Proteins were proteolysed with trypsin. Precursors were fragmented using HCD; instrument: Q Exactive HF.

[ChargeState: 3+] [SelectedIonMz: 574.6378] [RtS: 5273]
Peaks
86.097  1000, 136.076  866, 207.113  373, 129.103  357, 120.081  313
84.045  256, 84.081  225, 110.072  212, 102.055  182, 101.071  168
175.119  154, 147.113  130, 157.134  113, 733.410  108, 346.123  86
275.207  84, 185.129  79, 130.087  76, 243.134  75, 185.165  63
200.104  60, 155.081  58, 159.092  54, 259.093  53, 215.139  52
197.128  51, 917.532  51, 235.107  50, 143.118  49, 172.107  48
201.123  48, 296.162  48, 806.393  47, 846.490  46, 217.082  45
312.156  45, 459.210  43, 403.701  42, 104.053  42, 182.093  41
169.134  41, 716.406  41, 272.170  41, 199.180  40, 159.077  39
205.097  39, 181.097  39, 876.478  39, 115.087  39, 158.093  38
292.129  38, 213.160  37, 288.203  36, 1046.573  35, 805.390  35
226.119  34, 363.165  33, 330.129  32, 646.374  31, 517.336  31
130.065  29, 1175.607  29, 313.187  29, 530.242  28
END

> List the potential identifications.
* AYQALEEALSEEIKK (confident)

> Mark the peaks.
imm L/I = 86.10, imm Y = 136.08, a2 = 207.11, y1-H2O = 129.10, imm E-H2O = 84.05, imm K-NH3 = 84.08, imm E = 102.06, imm Q = 101.07, y1 = 147.11, int(AL-CO) = 157.13, y6 = 733.41, int(SEE) = 346.12, y2 = 275.21, int(AL) = 185.13, y1-NH3 = 130.09, int(LE) = 243.13, int(QA) = 200.10, int(EE) = 259.09, int(LE-CO) = 215.14, y8 = 917.53, b2 = 235.11, int(QA-CO) = 172.11, int(LS) = 201.12, y7 = 846.49, int(SE) = 217.08, int(LSEE) = 459.21, int(YQ) = 292.13, y9 = 1046.57, b3 = 363.17, int(EEA) = 330.13, y5 = 646.37, y4 = 517.34, y10 = 1175.61, int(QAL) = 313.19